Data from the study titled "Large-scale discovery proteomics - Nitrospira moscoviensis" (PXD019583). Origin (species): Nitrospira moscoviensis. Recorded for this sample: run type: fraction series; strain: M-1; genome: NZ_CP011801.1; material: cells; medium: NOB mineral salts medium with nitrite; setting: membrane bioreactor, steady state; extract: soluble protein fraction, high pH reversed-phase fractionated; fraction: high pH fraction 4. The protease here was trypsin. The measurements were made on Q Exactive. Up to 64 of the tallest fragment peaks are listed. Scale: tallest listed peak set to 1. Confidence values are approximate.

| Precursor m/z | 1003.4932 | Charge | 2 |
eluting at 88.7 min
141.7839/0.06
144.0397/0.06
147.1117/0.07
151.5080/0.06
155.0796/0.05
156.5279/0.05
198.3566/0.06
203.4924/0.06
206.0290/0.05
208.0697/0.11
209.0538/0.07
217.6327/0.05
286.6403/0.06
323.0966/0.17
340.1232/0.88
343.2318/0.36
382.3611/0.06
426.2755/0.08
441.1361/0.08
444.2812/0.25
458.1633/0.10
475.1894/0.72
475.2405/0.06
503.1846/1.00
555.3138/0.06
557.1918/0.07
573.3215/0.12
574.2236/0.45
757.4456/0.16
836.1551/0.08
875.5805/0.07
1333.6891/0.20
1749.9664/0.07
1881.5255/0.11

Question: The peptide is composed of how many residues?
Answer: The peptide is 18 residues long.

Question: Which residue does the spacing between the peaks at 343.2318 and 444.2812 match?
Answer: Between the peaks lies a gap of 101.0494, matching threonine (T), for which the residue mass is 101.0477.

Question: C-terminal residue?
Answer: That is lysine (K).

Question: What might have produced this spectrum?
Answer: [-17.0265]-QNNYAVYNDAIAIETPVK
How sure: 99%

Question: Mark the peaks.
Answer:
147.11 y1
208.07 b2-H2O
209.05 b2-NH3
323.10 b3-NH3
340.12 b3
343.23 y3
444.28 y4
475.19 a4
503.18 b4
555.31 y5-H2O
557.19 b5-NH3
573.32 y5
574.22 b5
757.45 y7
1333.69 y12